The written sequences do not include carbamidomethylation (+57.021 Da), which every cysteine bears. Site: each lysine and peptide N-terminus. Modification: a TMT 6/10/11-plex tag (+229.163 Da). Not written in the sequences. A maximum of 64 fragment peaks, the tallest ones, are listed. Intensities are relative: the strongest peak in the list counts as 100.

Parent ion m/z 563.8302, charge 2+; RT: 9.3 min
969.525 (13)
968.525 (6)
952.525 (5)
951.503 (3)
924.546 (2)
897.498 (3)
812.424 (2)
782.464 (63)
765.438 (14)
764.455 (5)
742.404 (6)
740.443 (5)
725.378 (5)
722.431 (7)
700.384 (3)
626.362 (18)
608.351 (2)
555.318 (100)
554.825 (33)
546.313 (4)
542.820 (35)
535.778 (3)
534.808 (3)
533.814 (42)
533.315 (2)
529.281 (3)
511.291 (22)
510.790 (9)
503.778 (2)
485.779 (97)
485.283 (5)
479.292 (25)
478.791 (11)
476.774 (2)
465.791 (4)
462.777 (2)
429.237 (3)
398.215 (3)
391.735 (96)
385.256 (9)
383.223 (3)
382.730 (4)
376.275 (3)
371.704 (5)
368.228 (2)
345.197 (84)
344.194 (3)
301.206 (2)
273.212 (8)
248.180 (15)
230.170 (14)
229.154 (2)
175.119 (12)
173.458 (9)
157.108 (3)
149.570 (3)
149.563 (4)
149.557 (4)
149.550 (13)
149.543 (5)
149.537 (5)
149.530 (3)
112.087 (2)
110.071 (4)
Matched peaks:
* 175.12 = y1
* 385.26 = y3
* 782.46 = y7
* 391.74 = y7(2+)
* 345.20 = b1
* 529.28 = b3
* 742.40 = b5
* 371.70 = b5(2+)
* 476.77 = b7(2+)
* 157.11 = y1-18
* 368.23 = y3-17
* 764.46 = y7-18
* 765.44 = y7-17
* 382.73 = y7-18(2+)
* 383.22 = y7-17(2+)
* 725.38 = b5-17
* 554.83 = precursor-18(2+)
* 555.32 = precursor-17(2+)
* 398.22 = int. PSGR
* 608.35 = int. PSGRPL
* 112.09 = R-17 immonium
* 230.17 = tag ion
Possible sequences:
#1 DPSGRPLR | 80%
#2 none of these | 20%
Observed mass: 1125.646 Da

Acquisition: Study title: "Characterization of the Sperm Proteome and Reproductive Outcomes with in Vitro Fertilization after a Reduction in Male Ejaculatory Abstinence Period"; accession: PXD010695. This sample is of Homo sapiens origin. Sperm proteins digested with trypsin; label-free LC-MS/MS proteomics and analysis of lysine modifications (trimethyl, butyryl, propionyl, malonyl). Conditions of this sample: material: sperm from semen; clinical group: normal. Protease: trypsin. Instrument: Orbitrap Fusion (fragmentation by HCD).